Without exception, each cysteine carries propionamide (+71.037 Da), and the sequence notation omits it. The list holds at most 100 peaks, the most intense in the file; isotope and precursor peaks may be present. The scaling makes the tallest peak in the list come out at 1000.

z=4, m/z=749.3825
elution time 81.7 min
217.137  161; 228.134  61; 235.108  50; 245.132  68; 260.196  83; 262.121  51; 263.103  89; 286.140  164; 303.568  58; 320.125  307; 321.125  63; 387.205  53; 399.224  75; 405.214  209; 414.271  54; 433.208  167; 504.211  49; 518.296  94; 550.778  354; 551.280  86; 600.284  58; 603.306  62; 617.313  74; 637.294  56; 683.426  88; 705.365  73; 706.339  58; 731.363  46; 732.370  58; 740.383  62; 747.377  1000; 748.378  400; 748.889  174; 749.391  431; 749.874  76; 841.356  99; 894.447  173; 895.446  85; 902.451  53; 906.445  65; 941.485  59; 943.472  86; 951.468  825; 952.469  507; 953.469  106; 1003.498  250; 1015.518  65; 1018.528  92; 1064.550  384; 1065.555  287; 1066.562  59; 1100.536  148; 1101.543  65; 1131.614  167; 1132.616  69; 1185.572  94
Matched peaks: 260.196 (y2 +LK); 706.339 (y6); 906.445 (y8 +SI); 1003.498 (y9 +P); 1100.536 (y10 +P); 550.778 (y10^2+); 262.121 (b2 +NF); 504.211 (b4 +QN); 617.313 (b5 +I); 600.284 (b5-NH3); 749.391 (prec^4+); 551.280 (y10^2+ 13C); 1101.543 (y10 13C)
Assignment: NFQNIFPPSATLHLSNIPPSISEDDLK [90%]
Theoretical neutral mass: 2993.5135 Da; Explained intensity: 20%; Bonds covered: 8 of 26; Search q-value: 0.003; Protein match: Polypyrimidine tract-binding protein 1 (PTBP1, Q8WN55); Taxon: Bos taurus

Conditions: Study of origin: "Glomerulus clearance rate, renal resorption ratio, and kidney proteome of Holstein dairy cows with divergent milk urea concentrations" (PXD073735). Origin (species): Bos taurus. The sample: strain: German Holstein; material: kidney cortex and medulla; medium: total mixed ration, 15% crude protein. The peptides result from digestion with trypsin. These spectra were measured on Q Exactive HF.